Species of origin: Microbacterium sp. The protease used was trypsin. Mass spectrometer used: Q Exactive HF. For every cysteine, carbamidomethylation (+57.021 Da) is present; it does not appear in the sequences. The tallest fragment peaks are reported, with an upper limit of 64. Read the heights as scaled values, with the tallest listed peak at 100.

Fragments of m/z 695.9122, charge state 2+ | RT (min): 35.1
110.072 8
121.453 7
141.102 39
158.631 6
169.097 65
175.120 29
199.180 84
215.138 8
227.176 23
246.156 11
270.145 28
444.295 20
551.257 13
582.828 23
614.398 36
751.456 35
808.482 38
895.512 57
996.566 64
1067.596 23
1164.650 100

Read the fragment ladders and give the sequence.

Neutral precursor mass: 1389.810 Da, from m/z 695.9122 at charge 2+.

Starting from water plus a proton (19.018), the y series reads from the C-terminus:
y1 175.120: +156.102 = R
y2 246.156: +71.036 = A
y4 444.295: +198.139 = perhaps V + V
y6 614.398: +170.103 = possibly A + V, or G + L/I
y7 751.456: +137.058 = H
y8 808.482: +57.026 = G
y9 895.512: +87.030 = S
y10 996.566: +101.054 = T
y11 1067.596: +71.030 = A
y12 1164.650: +97.054 = P
Whole peptide (MH+) minus the last y ion: 226.17 = perhaps L/I + L/I

Together the steps give [226.17]PATSGH[170.103][198.139]AR, with each open stretch written as its mass.

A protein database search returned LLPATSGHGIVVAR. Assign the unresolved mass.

Gap 226.17 -> LL (226.168)
Gap 170.103 -> GI (170.106)
Gap 198.139 -> VV (198.137)
Whole peptide: calculated 1389.809 Da, measured 1389.810.

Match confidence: 0.99
Peak labels: 175.120 y1 +R; 246.156 y2 +A; 444.295 y4 +VV; 614.398 y6 +GI; 751.456 y7 +H; 808.482 y8 +G; 895.512 y9 +S; 996.566 y10 +T; 1067.596 y11 +A; 1164.650 y12 +P; 582.828 y12^2; 227.176 b2 +LL; 199.180 a2; 141.102 int PA-CO; 169.097 int PA; 270.145 int PAT; 551.257 int PATSGH; 110.072 Imm-H